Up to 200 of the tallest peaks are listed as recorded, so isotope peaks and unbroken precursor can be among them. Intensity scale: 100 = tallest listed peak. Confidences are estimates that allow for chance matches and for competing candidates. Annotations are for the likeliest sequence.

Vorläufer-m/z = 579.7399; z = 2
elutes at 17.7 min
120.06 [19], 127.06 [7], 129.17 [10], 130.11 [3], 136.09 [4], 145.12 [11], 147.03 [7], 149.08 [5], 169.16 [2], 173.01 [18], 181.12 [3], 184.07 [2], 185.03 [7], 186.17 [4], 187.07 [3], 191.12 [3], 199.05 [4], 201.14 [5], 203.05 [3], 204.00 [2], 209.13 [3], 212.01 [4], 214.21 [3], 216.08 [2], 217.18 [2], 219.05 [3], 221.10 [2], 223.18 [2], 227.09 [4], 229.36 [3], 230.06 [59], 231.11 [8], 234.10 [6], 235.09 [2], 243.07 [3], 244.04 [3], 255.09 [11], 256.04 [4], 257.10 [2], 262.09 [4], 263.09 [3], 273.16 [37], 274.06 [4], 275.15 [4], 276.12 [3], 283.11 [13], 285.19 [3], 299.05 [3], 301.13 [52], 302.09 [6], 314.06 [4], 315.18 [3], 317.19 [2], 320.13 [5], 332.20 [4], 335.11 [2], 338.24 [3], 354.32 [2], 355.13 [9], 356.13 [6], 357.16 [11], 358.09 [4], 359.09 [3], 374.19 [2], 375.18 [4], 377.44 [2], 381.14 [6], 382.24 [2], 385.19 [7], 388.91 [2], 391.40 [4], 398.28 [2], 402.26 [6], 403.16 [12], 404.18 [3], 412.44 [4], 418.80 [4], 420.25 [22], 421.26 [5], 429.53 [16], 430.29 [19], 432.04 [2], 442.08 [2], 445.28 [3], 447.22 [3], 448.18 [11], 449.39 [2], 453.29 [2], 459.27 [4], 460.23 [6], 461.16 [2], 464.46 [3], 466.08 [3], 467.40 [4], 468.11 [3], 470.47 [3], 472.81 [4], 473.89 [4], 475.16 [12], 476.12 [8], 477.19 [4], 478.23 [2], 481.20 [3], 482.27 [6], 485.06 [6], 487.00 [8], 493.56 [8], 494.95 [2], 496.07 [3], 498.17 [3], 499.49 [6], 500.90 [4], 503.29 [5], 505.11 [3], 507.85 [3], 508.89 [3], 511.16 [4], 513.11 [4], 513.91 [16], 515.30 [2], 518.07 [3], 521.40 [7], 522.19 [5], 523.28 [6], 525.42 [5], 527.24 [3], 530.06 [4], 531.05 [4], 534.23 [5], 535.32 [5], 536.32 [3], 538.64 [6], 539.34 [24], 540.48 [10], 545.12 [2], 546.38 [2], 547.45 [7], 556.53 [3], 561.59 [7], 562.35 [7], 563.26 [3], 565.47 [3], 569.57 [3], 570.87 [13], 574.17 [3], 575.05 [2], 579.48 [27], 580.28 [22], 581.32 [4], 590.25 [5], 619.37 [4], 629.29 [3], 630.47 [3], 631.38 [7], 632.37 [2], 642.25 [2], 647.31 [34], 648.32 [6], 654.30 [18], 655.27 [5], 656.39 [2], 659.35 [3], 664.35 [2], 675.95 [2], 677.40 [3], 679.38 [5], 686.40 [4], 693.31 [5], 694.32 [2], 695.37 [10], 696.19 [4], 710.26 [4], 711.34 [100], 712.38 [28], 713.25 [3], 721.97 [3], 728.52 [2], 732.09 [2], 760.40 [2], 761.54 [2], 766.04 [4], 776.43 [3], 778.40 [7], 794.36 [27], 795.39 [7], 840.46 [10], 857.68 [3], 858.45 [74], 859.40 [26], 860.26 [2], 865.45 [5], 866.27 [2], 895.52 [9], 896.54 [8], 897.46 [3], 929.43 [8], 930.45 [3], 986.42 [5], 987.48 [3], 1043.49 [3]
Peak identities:
482.27,y4
539.34,y5
654.30,y6
711.34,y7
858.45,y8
929.43,y9
986.42,y10
1043.49,y11
173.01,b2
230.06,b3
301.13,b4
448.18,b5
778.40,b9
129.17,y1-H2O
693.31,y7-H2O
840.46,y8-H2O
283.11,b4-H2O
145.12,a2
273.16,a4
420.25,a5
570.87,parent-H2O^2
120.06,imm. F
540.48,y5 iso1
655.27,y6 iso1
712.38,y7 iso1
859.40,y8 iso1
930.45,y9 iso1
987.48,y10 iso1
Suggested sequence: DGGAFGDGTM(ox)SK
How sure: 0.99
Theoretical neutral mass: 1157.4659 Da
Precursor error: -0.6 ppm
Matched intensity: 42%
Backbone bonds with an ion: 9 of 11
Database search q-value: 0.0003
From protein: Cellulosome anchoring protein cohesin region (Ccel_0728, B8I7V0)
Location: 401-412
Order not shown by the fragments: M10-K12

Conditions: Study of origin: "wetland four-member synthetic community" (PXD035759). Recorded for this sample: organism: Ruminiclostridium cellulolyticum + Desulfovibrio vulgaris + Methanospirillum hungatei + Methanosaeta concilii; strain: H10 + Hildenborough + JF-1 + GP6; material: cells (quad-culture cell pellet); medium: modified VM medium with 10 g/L cellulose. Protease for the digest: trypsin. Acquisition: HCD on LTQ Orbitrap Elite. Low-resolution MS/MS; allow 0.5 m/z on fragment masses.